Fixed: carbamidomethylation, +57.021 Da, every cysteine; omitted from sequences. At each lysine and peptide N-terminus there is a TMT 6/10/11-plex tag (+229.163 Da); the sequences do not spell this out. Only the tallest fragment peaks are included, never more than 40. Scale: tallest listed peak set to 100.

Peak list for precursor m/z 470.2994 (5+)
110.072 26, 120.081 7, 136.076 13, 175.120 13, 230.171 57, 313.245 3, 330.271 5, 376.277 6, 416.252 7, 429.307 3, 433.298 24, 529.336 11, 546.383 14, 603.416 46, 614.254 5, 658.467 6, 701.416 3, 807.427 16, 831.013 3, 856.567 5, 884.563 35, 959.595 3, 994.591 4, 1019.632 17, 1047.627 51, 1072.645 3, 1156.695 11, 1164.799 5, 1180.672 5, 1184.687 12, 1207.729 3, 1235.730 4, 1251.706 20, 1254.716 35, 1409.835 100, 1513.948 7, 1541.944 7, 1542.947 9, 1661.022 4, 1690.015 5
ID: AKPEYHKFLIGK, 0.99
Modified residues: only the fixed ones | Precursor mass error: +0.3 ppm | Share of listed intensity explained: 51% | Bonds covered: 8 of 11 | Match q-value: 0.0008 | From protein: Vigilin (HDLBP, Q00341) | Location: 734-745 | Species: Homo sapiens | Neutral mass: 2346.461 Da | Stretches of unproven order: A1-K2, P3-E4, F8-L9
Explained peaks:
m/z 376.277: y(1)
m/z 433.298: y(2)
m/z 546.383: y(3)
m/z 1690.015: y(10)
m/z 658.467: b(2)
m/z 884.563: b(4)
m/z 1047.627: b(5)
m/z 1184.687: b(6)
m/z 1541.944: b(7)
m/z 856.567: a(4)
m/z 1019.632: a(5)
m/z 1156.695: a(6)
m/z 1513.948: a(7)
m/z 110.072: immonium H
m/z 120.081: immonium F
m/z 136.076: immonium Y
m/z 230.171: tag ion
m/z 1542.947: b(7) 13C

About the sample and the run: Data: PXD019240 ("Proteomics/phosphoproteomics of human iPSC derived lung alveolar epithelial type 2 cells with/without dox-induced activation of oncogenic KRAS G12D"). This one is from Homo sapiens. Sample conditions: strain: iPSC line with NKX2-1 GFP and SFTPC tdTomato reporters; material: iPSC-derived alveolar epithelial type 2 cells; genotype: doxycycline-inducible KRAS G12D in AAVS1; extract: whole proteome; tmt mix: doxycycline vs vehicle. The proteins were cleaved with trypsin. Source instrument: Q Exactive HF-X. Note that fragments of known charge are reported as if singly charged.